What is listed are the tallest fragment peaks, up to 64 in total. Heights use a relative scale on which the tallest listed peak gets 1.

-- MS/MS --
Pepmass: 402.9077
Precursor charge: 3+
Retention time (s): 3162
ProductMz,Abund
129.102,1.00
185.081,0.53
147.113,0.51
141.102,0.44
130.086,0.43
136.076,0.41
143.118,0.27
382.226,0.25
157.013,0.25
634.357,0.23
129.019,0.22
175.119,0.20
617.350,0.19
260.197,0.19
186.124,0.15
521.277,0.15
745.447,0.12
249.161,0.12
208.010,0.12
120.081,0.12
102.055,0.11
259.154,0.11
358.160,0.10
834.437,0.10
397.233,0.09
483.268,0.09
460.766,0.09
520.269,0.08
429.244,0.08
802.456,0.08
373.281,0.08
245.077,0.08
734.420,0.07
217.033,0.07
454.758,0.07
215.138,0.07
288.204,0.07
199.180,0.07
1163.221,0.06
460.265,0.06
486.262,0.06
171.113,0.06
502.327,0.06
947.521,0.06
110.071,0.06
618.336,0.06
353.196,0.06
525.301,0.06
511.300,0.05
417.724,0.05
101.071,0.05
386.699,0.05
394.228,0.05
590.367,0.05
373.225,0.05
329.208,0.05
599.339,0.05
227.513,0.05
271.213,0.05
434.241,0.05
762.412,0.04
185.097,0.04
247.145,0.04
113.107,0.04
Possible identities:
1. K(cam)LYKDEIIK | moderate
2. (cam)-KLYKDEIIK | very weak
Positional isomers that this scan does not fully resolve.
Protein: Dihydrolipoyllysine-residue succinyltransferase component of 2-oxoglutarate dehydrogenase complex, mitochondrial (KGD2, P19262); Location: 277-285; Protein's organism: Saccharomyces cerevisiae; Observed mass: 1205.701 Da
Fragment matches, assuming the first:
102.055: immonium E
129.102: y1-H2O
130.086: y1-NH3
136.076: immonium Y
141.102: b2-H2O(2+)
147.113: y1
260.197: y2
271.213: a2
353.196: b5(2+)
358.160: int(DEI)
373.225: y6(2+)
373.281: y3
397.233: precursor-NH3(3+)
417.724: b6(2+)
454.758: y7(2+)
502.327: y4
511.300: y8(2+)
590.367: b4
599.339: y5-H2O
617.350: y5
745.447: y6
834.437: b6
947.521: b7

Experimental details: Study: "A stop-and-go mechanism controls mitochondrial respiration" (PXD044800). In terms of species, the sample is from Saccharomyces cerevisiae. Recorded for this sample: material: mitochondria. Digest: trypsin. MS/MS acquired on Orbitrap Exploris 480.